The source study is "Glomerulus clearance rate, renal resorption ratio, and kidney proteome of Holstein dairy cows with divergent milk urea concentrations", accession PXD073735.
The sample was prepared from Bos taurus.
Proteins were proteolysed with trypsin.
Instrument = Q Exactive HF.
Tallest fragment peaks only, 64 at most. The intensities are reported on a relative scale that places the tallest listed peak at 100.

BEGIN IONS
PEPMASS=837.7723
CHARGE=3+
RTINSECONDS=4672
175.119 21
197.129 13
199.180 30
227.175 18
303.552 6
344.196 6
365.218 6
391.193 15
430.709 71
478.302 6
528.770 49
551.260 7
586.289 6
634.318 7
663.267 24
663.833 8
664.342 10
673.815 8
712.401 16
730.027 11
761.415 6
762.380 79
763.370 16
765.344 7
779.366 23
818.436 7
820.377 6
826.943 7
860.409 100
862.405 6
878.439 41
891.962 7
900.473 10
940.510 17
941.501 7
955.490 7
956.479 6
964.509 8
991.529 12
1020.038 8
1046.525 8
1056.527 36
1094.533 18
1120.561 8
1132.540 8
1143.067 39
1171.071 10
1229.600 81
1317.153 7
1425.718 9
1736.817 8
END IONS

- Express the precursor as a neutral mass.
  2510.295 Da. Working: subtract the proton mass 1.00728 from the m/z, then multiply by 3.

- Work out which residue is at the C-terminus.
  R (arginine).

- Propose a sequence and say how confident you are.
  ILPPGLLAYLDSSDPVPEKDTDR (99%)

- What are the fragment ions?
  860.409 y7; 762.380 y21^3+; 430.709 y7^2+; 528.770 y9^2+; 1143.067 y21^2+; 1056.527 y9; 199.180 a2; 175.119 y1; 1094.533 y20^2+; 227.175 b2; 391.193 y3; 197.129 int. PV; 730.027 y20^3+; 634.318 y5; 365.218 int. LPPG; 478.302 b5; 586.289 y10^2+